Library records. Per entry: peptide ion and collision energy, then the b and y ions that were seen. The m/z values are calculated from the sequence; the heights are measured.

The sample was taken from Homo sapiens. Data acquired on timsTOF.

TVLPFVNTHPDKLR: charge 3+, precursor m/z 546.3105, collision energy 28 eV
#1 288.20 -> 17.98 <y2+>
#2 314.21 -> 6.65 <b3+>
#3 314.69 -> 19.96 <y5++>
#4 416.30 -> 14.75 <y3+>
#5 433.75 -> 16.91 <y7++>
#6 490.77 -> 21.40 <y8++>
#7 540.30 -> 24.82 <y9++>
#8 613.84 -> 26.27 <y10++>
#9 628.38 -> 33.11 <y5+>
#10 662.36 -> 100.00 <y11++>
#11 675.36 -> 4.68 <b12++>
#12 718.90 -> 48.93 <y12++>
#13 765.44 -> 27.51 <y6+>
#14 768.44 -> 15.83 <y13++>
#15 866.48 -> 12.77 <y7+>
#16 980.53 -> 17.98 <y8+>
#17 1079.60 -> 8.63 <y9+>
#18 1226.66 -> 14.75 <y10+>

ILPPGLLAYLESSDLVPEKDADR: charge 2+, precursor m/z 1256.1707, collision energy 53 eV
#1 361.18 -> 64.45 <y3+>
#2 421.28 -> 78.91 <b4+>
#3 591.39 -> 100.00 <b6+>
#4 604.30 -> 52.25 <y5+>
#5 775.51 -> 96.68 <b8+>
#6 830.40 -> 89.99 <y7+>
#7 929.47 -> 56.69 <y8+>
#8 938.57 -> 37.77 <b9+>
#9 1051.66 -> 65.58 <b10+>
#10 1180.70 -> 68.90 <b11+>
#11 1244.61 -> 100.00 <y11+>
#12 1681.94 -> 37.77 <b16+>

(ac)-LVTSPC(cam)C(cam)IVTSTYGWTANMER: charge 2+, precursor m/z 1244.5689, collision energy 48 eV
#1 304.16 -> 72.31 <y2+>
#2 435.20 -> 100.00 <y3+>
#3 443.25 -> 51.56 <b4+>
#4 549.24 -> 64.60 <y4+>
#5 620.28 -> 86.91 <y5+>
#6 700.33 -> 18.46 <b6+>
#7 721.33 -> 33.84 <y6+>
#8 860.36 -> 39.99 <b7+>
#9 907.41 -> 26.93 <y7+>
#10 964.43 -> 91.55 <y8+>
#11 973.45 -> 50.00 <b8+>
#12 1072.52 -> 56.15 <b9+>
#13 1127.49 -> 38.45 <y9+>
#14 1173.56 -> 25.39 <b10+>
#15 1228.54 -> 23.07 <y10+>
#16 1260.60 -> 36.91 <b11+>
#17 1315.57 -> 32.30 <y11+>
#18 1416.62 -> 30.76 <y12+>
#19 1515.69 -> 50.78 <y13+>

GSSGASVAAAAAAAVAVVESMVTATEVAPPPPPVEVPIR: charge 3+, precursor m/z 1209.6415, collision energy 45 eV
#1 360.15 -> 43.77 <b5+>
#2 385.26 -> 25.95 <y3+>
#3 546.25 -> 59.47 <b7+>
#4 599.35 -> 100.00 <y11++>
#5 617.29 -> 36.77 <b8+>
#6 634.87 -> 59.47 <y12++>
#7 688.33 -> 25.42 <b9+>
#8 759.36 -> 44.87 <b10+>
#9 830.40 -> 17.83 <b11+>
#10 901.44 -> 79.44 <b12+>
#11 972.47 -> 71.88 <b13+>
#12 1000.55 -> 22.71 <y19++>
#13 1043.51 -> 14.60 <b14+>
#14 1197.70 -> 21.08 <y11+>
#15 1268.74 -> 31.35 <y12+>
#16 1312.69 -> 36.21 <b17+>

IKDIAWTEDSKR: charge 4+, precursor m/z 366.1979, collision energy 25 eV
#1 357.21 -> 95.21 <b3+>
#2 368.19 -> 100.00 <y6++>
#3 390.25 -> 65.58 <y3+>
#4 461.22 -> 56.79 <y7++>
#5 505.27 -> 33.59 <y4+>
#6 634.32 -> 28.81 <y5+>
#7 735.36 -> 41.60 <y6+>
#8 992.48 -> 28.00 <y8+>